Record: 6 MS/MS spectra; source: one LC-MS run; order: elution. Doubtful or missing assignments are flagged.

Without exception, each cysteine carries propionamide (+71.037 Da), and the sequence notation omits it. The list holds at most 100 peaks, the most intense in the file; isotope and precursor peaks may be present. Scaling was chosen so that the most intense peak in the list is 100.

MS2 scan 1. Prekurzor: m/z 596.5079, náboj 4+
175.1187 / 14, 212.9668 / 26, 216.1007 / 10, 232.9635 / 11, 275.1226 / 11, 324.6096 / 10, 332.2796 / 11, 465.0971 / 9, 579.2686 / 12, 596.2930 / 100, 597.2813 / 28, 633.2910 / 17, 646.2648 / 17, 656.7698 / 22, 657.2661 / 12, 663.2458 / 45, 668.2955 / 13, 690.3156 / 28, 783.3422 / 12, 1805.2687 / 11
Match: HHDTGDPHTSSSAFSQGTDNQR picked at isotope +1
Probability correct: 0.60
Measured neutral mass: 2382.002 Da (M+1 peak)
Fragment matches: 175.1187 y1, 275.1226 b2, 633.2910 y5, 656.7698 b13-H2O++, 657.2661 b13-H2O++ isotope, 663.2458 b6, 690.3156 y6

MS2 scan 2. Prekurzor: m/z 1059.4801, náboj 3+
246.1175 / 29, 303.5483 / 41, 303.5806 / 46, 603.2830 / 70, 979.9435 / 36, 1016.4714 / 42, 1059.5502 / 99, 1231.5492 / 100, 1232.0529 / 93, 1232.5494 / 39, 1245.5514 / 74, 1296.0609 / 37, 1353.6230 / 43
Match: GIDADLEGDETTSQKQELGGDGEQVGGQEGR picked at isotope +1
Probability correct: 0.60
Measured neutral mass: 3175.418 Da (M+1 peak)
Fragment matches: 603.2830 y6, 979.9435 y19++, 1016.4714 y10, 1231.5492 y24++, 1232.0529 y24++ isotope, 1232.5494 y24++ 2nd isotope, 1245.5514 y13, 1296.0609 y25++

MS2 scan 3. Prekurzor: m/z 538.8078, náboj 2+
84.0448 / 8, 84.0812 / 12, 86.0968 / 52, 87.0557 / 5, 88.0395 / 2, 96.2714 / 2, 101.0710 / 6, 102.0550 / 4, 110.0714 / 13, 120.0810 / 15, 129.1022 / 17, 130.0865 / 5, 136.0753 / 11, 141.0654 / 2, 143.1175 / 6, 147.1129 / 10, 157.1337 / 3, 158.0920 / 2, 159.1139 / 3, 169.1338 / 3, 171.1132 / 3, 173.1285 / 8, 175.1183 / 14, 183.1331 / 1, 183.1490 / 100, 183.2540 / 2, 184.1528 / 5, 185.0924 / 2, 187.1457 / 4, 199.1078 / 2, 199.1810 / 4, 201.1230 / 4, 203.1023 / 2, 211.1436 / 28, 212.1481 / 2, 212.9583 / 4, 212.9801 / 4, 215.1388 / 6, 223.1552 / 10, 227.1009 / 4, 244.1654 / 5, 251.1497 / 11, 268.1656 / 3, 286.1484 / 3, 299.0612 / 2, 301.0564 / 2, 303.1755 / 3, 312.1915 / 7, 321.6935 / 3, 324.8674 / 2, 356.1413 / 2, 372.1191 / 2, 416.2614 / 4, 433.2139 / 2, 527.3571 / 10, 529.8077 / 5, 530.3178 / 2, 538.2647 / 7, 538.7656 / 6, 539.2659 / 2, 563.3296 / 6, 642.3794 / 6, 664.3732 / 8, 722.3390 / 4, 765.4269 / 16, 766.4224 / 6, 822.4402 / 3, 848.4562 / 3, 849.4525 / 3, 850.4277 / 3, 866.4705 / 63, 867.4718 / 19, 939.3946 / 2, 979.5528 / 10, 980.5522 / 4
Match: PITTTFLQR
Probability correct: 0.99
Monoisotopic mass: 1075.6026 Da; Matched intensity: 63%; Protein: Amine oxidase [flavin-containing] B (MAOB, P56560); Protein's organism: Bos taurus; Measured neutral mass: 1075.601 Da
Fragment matches: 84.0448 Q-NH3 immonium, 86.0968 L/I immonium, 101.0710 Q immonium, 120.0810 F immonium, 158.0920 y1-NH3, 175.1183 y1, 183.1490 a2, 184.1528 a2 isotope, 185.0924 int. TT-H2O, 187.1457 int. IT-CO, 203.1023 int. TT, 211.1436 b2, 212.1481 b2 isotope, 215.1388 int. IT, 286.1484 y2-NH3, 303.1755 y2, 312.1915 b3, 416.2614 y3, 529.8077 prec-H2O++, 563.3296 y4, 664.3732 y5, 765.4269 y6, 848.4562 y7-H2O, 849.4525 y7-H2O isotope, 866.4705 y7, 867.4718 y7 isotope, 979.5528 y8, 980.5522 y8 isotope

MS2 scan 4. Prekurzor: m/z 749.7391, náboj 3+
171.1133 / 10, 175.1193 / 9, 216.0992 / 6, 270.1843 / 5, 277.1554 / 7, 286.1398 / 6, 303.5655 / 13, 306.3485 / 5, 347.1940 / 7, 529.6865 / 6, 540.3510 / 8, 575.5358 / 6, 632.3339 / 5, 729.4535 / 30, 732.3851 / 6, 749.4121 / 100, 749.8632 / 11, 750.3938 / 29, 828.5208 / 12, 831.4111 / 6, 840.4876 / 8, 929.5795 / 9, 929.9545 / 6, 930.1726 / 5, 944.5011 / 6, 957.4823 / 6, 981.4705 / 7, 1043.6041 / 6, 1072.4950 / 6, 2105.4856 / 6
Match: KAVQLTQAM(ox)DTNTVGVLLAEK picked at isotope +1
Probability correct: 0.90
Monoisotopic mass: 2245.1988 Da; Matched intensity: 53%; Protein: Protein transport protein Sec31A (SEC31A, A0AAA9SZZ0); Protein's organism: Bos taurus; Measured neutral mass: 2246.195 Da (M+1 peak)
Fragment matches: 270.1843 int. GVL, 347.1940 y3, 540.3510 b5, 729.4535 y7, 749.4121 prec+++, 828.5208 y8, 840.4876 b8, 929.5795 y9, 1043.6041 y10

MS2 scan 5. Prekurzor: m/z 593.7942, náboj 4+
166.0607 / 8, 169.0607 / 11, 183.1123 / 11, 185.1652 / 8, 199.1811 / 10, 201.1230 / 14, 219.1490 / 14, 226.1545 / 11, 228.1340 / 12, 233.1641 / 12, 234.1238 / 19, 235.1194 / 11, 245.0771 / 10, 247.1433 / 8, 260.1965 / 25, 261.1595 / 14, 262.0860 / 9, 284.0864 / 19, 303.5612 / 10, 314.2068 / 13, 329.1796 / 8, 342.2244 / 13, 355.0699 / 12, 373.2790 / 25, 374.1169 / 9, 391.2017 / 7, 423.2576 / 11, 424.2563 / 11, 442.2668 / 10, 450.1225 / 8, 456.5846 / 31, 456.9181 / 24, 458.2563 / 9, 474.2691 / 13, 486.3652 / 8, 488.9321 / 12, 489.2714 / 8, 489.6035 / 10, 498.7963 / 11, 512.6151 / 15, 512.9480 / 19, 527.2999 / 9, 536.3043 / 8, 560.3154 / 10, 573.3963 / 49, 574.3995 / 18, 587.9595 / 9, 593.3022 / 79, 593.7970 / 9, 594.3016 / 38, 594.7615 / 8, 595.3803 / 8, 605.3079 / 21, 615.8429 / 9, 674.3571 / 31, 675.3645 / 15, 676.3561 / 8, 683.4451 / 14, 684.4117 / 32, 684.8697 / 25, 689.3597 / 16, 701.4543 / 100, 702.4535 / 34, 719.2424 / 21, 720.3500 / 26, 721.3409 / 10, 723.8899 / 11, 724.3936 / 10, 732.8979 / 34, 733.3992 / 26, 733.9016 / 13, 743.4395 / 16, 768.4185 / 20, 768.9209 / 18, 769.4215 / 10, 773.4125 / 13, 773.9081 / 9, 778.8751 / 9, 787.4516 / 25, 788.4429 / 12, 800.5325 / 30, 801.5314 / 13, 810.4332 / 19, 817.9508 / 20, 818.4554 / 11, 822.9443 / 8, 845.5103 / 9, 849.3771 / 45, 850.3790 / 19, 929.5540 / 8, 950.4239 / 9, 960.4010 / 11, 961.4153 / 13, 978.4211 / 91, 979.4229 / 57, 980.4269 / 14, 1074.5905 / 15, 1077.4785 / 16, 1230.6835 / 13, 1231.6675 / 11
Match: EGDCNFVAPHGVSSIINHYLK picked at isotope +1
Probability correct: 0.99
Monoisotopic mass: 2370.1427 Da; Matched intensity: 29%; Protein: Renalase, FAD dependent amine oxidase (RNLS, A0AAA9RSY3); Protein's organism: Bos taurus; Measured neutral mass: 2371.148 Da (M+1 peak)
Fragment matches: 169.0607 b2-H2O, 260.1965 y2, 284.0864 b3-H2O, 314.2068 int. SII, 423.2576 y3, 456.5846 y12+++, 456.9181 y12+++ isotope, 488.9321 y13+++, 489.2714 y13+++ isotope, 489.6035 y13+++ 2nd isotope, 512.6151 y14+++, 512.9480 y14+++ isotope, 560.3154 y4, 615.8429 y11++, 674.3571 y5, 675.3645 y5 isotope, 719.2424 b6-H2O, 723.8899 y13-H2O++, 724.3936 y13-H2O++ isotope, 732.8979 y13++, 733.3992 y13++ isotope, 733.9016 y13++ 2nd isotope, 768.4185 y14++, 768.9209 y14++ isotope, 769.4215 y14++ 2nd isotope, 787.4516 y6, 817.9508 y15++, 818.4554 y15++ isotope, 1074.5905 y9, 1230.6835 y11

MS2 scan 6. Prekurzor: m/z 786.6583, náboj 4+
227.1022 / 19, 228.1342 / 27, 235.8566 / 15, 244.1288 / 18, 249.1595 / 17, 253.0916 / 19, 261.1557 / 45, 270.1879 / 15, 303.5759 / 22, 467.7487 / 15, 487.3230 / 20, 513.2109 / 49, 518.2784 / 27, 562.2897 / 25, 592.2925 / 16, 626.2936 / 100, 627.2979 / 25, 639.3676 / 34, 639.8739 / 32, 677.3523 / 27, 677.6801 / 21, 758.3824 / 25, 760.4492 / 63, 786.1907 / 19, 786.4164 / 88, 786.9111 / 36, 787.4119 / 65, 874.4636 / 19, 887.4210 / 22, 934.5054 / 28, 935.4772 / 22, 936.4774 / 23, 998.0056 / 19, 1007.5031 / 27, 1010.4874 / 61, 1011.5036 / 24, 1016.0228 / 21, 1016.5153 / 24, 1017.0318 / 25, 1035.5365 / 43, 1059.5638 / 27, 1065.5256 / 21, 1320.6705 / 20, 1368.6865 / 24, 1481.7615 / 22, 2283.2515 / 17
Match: DHM(ox)LIPVSNSELEKVDGLLTCSSVLINK picked at isotope +2
Probability correct: 0.55
Could also be: DHM(ox)LIPVSN(deam)SELEKVDGLLTCSSVLINK picked at isotope +1, probability 0.35
Protein: N(G),N(G)-dimethylarginine dimethylaminohydrolase 1 (DDAH1, P56965); Protein's organism: Bos taurus; Measured neutral mass: 3142.604 Da (M+2 peak)
Fragment matches for the leading candidate: 228.1342 int. IN, 244.1288 y2-NH3, 253.0916 b2, 261.1557 y2, 467.7487 y8++, 487.3230 y4, 513.2109 b4, 518.2784 y9++, 626.2936 b5, 627.2979 b5 isotope, 760.4492 y7, 934.5054 y8, 1035.5365 y9

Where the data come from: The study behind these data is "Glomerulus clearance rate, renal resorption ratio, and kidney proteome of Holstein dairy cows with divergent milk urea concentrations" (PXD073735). The sample material stems from Bos taurus. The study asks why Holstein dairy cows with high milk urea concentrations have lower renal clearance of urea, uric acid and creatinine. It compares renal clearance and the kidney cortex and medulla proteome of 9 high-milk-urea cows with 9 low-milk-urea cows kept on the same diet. Digest: trypsin. Acquisition was done on Q Exactive HF.